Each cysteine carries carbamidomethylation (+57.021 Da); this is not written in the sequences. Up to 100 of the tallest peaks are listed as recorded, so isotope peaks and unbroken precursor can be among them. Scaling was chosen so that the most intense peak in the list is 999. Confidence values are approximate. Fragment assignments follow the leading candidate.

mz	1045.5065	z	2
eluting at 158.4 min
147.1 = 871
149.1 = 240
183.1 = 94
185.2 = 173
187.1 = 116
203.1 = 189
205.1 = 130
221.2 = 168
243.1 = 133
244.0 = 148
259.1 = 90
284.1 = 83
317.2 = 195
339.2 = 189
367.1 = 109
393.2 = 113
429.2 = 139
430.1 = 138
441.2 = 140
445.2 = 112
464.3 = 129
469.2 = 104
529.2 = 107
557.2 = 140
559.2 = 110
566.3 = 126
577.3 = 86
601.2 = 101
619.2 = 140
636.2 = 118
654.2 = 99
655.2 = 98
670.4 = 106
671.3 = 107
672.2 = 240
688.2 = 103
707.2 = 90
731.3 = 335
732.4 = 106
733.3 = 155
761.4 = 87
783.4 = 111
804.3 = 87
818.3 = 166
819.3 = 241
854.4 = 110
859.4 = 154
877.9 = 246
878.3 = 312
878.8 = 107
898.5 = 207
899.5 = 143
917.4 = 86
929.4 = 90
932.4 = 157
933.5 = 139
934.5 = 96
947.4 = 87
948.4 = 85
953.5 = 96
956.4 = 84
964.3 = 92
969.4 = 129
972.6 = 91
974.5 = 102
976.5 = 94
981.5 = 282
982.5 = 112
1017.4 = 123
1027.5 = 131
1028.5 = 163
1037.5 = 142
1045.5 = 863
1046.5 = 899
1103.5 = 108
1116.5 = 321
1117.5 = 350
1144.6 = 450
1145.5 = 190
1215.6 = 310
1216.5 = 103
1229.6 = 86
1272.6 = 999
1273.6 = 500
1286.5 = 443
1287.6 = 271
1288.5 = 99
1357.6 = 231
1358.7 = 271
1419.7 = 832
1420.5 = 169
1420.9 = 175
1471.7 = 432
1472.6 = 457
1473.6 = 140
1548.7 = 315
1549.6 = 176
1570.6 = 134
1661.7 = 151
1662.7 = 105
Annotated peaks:
393.2	y3 +AFR
464.3	y4 +A
636.2	y6 +AT
783.4	y7 +F
854.4	y8 +A
969.4	y9 +N[Deamidated]
1116.5	y10 +F
1229.6	y11 +I
1286.5	y12 +G
1357.6	y13 +A
1471.7	y14 +N
1570.6	y15 +V
878.3	y17^2 +PS
221.2	b2 +GY
619.2	b6
733.3	b7 +N
804.3	b8 +A
974.5	b10 +GI
203.1	b2-H2O
601.2	b6-H2O
956.4	b10-H2O
1103.5	b11-H2O
1287.6	y12+i
1472.6	y14+i
ID: GYDPSVNAGIFN[Deamidated]AFATAAFR
ID confidence: secure
Calculated monoisotopic mass: 2088.9905 Da
Mass error: +3.8 ppm
Bond coverage: 14 of 19
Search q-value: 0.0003
Species: Mus musculus
Order not shown by the fragments: G1-Y2, P4-S5, A15-T16, A18-R20

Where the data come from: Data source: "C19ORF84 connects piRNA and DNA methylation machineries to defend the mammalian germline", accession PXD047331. The sample was sourced from Mus musculus. Digestion: trypsin. Fragmentation by HCD; spectra measured on Orbitrap Fusion Lumos. Expect fragment mass errors of up to 0.5 m/z.